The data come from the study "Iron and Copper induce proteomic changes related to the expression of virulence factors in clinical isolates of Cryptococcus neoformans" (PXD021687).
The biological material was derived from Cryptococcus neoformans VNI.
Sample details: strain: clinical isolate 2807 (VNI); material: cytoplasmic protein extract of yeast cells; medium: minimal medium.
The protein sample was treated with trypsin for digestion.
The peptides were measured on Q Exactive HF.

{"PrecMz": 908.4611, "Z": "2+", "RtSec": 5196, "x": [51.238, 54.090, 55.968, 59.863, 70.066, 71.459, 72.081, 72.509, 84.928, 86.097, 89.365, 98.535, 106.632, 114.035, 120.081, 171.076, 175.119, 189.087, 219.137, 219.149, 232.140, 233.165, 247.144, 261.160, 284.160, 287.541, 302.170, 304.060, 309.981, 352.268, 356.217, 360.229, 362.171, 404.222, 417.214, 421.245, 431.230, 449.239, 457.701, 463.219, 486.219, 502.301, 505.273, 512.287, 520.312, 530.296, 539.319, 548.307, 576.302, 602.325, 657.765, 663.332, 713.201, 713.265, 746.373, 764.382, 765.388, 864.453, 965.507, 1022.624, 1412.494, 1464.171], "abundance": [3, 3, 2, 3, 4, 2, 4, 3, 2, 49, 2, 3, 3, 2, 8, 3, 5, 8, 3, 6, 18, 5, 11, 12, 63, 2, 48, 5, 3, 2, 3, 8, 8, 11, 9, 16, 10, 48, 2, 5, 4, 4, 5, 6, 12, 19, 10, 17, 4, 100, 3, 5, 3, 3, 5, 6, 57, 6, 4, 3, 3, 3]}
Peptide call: STIFVDTSTVYPTTAGR
ID confidence: 0.99
Chemical formula: C80H126N20O28
Calculated mass: 1814.9050 Da
Share of listed intensity explained: 85%
Bonds covered: 14 of 16
Protein: 6-phosphogluconate dehydrogenase NADP-binding domain-containing protein (CNAG_01492, J9VTW1)
Residues: 164-180
Species: Cryptococcus neoformans
Measured neutral mass: 1814.908 Da
Fragment assignments: imm(P) at 70.066; imm(V) at 72.081; imm(L/I) at 86.097; imm(F) at 120.081; b(2)-18 at 171.076; y(1) at 175.119; b(2) at 189.087; internal FV-28 at 219.149; y(2) at 232.140; internal IF-28 at 233.165; internal FV at 247.144; internal IF at 261.160; b(3)-18 at 284.160; b(3) at 302.170; internal IFV at 360.229; internal FVD at 362.171; y(4) at 404.222; a(4) at 421.245; b(4)-18 at 431.230; b(4) at 449.239; internal FVDT at 463.219; y(5) at 505.273; a(5) at 520.312; b(5)-18 at 530.296; b(5) at 548.307; y(6) at 602.325; b(6) at 663.332; b(7)-18 at 746.373; b(7) at 764.382; y(7) at 765.388; y(8) at 864.453; y(9) at 965.507